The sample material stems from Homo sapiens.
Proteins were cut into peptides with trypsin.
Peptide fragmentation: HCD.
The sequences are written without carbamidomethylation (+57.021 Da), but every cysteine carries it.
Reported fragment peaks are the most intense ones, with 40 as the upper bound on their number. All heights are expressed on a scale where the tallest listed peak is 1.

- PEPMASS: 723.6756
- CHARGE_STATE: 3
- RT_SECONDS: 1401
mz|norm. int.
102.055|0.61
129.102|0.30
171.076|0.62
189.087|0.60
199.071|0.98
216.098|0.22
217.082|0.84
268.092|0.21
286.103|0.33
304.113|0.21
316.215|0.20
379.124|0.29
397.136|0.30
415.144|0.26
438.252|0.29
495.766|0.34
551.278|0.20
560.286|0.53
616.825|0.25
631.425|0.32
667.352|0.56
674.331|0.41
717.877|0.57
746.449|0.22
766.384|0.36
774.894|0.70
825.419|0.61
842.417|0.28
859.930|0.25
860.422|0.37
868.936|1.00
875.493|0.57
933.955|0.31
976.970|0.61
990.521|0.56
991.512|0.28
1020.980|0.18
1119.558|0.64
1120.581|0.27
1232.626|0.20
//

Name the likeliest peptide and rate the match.
1) ESSESTNTTIEDEDTKVRK | secure, 99%

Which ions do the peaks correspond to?
y5 (631.425), y5++ (316.215), y6 (746.449), y7 (875.493), y7++ (438.252), y8 (990.521), y8++ (495.766), y9 (1119.558), y9++ (560.286), y10++ (616.825), y11++ (667.352), y12++ (717.877), y13++ (774.894), y14++ (825.419), y15++ (868.936), y17++ (976.970), b2 (217.082), b3 (304.113), y1-H2O (129.102), y9-H2O++ (551.278), y13-NH3++ (766.384), y15-H2O++ (859.930), y15-NH3++ (860.422), b2-H2O (199.071), b3-H2O (286.103), b4-H2O (415.144), a1 (102.055), a2 (189.087), TN internal (216.098)

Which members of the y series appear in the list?
y5, y6, y7, y8, y9, y10, y11, y12, y13, y14, y15 and y17.